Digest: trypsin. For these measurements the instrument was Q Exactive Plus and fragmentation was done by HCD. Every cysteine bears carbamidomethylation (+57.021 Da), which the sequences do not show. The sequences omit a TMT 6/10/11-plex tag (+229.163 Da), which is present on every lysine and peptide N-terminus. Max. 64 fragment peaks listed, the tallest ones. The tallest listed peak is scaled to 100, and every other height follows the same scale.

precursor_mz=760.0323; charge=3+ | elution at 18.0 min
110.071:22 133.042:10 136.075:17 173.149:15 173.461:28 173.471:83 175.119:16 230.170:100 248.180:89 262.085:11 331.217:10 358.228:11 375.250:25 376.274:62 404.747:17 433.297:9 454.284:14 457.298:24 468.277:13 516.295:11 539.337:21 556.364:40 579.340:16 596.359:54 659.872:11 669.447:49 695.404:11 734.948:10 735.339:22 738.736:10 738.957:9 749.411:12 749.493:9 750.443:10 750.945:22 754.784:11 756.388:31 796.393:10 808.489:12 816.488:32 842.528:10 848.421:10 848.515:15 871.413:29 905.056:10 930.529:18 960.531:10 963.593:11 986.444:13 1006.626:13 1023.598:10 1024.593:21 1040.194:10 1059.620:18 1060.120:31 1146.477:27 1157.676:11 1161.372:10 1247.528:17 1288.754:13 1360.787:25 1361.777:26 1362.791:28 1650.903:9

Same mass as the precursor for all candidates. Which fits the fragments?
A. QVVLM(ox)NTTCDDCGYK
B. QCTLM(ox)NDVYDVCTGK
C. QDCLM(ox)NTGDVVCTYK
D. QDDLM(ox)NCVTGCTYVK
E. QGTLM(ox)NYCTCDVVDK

A

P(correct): 0.99
Fragment ions: intact tag 230.170 | y1 376.274 | y3 596.359 | b4 669.447 | b3 556.364 | b5 816.488 | y4 756.388 | y5 871.413 | y7 1146.477 | b2 457.298 | y2 539.337 | b6 930.529 | y8 1247.528 | imm Y 136.075 | y3-NH3 579.340 | y6 986.444 | b1 358.228 | imm C(cam) 133.042